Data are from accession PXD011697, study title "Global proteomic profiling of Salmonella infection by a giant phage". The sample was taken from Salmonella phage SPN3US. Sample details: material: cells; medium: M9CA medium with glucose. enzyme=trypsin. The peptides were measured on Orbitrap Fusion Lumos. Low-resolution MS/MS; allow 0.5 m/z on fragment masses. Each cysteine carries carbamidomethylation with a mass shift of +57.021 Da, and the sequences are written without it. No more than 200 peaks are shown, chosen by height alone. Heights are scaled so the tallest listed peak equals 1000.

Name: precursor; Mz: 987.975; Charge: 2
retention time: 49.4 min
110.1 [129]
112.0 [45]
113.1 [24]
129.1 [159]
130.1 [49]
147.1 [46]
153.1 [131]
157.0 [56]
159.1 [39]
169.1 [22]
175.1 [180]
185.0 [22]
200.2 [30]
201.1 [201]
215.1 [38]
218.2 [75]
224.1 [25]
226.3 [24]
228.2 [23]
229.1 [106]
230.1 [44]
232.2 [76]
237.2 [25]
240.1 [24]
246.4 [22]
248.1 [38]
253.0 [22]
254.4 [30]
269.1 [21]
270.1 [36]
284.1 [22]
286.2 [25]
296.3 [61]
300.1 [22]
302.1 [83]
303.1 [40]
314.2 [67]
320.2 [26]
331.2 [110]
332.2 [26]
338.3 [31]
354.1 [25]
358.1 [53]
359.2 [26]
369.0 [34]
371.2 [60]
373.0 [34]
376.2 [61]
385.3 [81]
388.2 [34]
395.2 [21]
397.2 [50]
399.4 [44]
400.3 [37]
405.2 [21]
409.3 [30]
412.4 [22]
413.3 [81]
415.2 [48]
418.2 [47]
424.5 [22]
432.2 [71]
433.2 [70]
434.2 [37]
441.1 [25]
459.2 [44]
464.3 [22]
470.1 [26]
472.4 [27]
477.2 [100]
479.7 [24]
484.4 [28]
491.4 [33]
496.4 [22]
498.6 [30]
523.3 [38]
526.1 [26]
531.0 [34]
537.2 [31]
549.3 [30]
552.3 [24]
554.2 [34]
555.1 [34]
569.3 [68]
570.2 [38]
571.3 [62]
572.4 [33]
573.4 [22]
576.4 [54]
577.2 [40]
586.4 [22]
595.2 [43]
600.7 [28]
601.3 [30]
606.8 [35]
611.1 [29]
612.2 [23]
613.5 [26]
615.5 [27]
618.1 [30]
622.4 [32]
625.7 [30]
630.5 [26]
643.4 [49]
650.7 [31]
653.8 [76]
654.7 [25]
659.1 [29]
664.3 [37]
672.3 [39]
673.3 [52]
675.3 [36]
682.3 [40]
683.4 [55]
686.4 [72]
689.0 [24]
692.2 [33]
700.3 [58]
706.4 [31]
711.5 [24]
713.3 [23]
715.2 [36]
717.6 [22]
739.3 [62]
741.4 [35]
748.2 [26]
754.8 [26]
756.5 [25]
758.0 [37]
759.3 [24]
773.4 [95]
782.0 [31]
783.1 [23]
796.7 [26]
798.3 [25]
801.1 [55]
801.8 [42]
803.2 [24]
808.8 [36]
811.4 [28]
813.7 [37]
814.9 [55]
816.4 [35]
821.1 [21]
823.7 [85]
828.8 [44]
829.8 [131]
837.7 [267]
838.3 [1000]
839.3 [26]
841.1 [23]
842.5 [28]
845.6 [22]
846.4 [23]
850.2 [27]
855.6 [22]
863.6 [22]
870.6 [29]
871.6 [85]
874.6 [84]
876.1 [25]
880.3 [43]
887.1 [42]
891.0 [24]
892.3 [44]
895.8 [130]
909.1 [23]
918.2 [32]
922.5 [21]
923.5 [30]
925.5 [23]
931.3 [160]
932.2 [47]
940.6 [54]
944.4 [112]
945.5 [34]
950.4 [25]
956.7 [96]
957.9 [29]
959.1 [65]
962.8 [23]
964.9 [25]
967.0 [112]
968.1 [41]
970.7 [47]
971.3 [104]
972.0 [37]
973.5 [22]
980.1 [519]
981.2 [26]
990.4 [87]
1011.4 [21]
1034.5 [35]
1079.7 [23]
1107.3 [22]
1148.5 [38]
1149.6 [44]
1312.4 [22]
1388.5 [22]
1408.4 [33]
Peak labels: y1 +R at 175.1, y2 +G at 232.2, y3 +V at 331.2, y4 +T at 432.2, y5 +H at 569.3, y14²⁺ at 837.7, b3 +GED at 302.1, b5 +LR at 571.3, b6 +E at 700.3, b2-H2O at 169.1, b3-H2O at 284.1, b4-H2O at 397.2, b7-NH3 at 811.4, imm(H) at 110.1
Ranking:
- GEDLREQNYMGLHTVGR, 0.99
PTMs: none | Elemental formula: C82H131N27O28S | Measured neutral mass: 1973.935 Da | Residues the ladder does not order: G1-D3, L4-R5, Q7-L12